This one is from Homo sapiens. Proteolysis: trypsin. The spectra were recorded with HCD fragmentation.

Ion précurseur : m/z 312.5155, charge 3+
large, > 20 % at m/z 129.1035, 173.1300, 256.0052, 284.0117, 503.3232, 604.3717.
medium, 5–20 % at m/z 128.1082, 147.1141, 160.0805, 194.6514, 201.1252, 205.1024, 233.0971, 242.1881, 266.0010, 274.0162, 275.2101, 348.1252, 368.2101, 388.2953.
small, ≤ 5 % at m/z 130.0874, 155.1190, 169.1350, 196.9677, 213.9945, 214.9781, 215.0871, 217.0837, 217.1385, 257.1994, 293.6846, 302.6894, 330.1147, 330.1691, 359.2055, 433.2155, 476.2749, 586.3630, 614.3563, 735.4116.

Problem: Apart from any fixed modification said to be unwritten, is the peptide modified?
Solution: Nope.

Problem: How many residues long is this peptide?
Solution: 8 residues long.

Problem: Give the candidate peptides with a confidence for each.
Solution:
* SIMTDIKK (prob. 0.99)

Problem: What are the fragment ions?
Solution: 147.1141 is y1, 275.2101 is y2, 388.2953 is y3, 194.6514 is y3^2, 503.3232 is y4, 604.3717 is y5, 302.6894 is y5^2, 735.4116 is y6, 368.2101 is y6^2, 201.1252 is b2, 433.2155 is b4, 129.1035 is y1-H2O, 130.0874 is y1-NH3, 257.1994 is y2-H2O, 586.3630 is y5-H2O, 293.6846 is y5-H2O^2, 359.2055 is y6-H2O^2, 173.1300 is a2, 205.1024 is MT-CO internal, 215.0871 is MT-H2O internal, 217.0837 is TD internal, 233.0971 is MT internal, 242.1881 is IK internal, 330.1147 is MTD-H2O internal, 330.1691 is TDI internal, 348.1252 is MTD internal

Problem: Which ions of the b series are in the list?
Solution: b2 and b4.